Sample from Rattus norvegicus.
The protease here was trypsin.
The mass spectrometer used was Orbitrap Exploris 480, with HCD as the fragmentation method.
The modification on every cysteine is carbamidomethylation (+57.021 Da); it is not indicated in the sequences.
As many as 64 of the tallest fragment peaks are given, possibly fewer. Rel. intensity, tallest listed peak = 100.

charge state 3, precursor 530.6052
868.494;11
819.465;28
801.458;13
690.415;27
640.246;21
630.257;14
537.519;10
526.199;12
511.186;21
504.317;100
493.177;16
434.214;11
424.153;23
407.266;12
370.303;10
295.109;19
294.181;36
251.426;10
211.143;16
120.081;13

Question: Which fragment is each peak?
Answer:
- 120.081: imm. F
- 211.143: int(PL)
- 294.181: y(2)
- 295.109: b(2)
- 407.266: y(3)
- 424.153: b(3)
- 493.177: b(4)-18
- 504.317: y(4)
- 511.186: b(4)
- 640.246: b(5)-18
- 690.415: y(6)
- 801.458: y(7)-18
- 819.465: y(7)

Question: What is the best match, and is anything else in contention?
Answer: M(+15.99)FESFIESVPLFK 90%

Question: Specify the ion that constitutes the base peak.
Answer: Peak m/z 504.317 -> y(4): the last 4 residues (PLFK), charge 1+.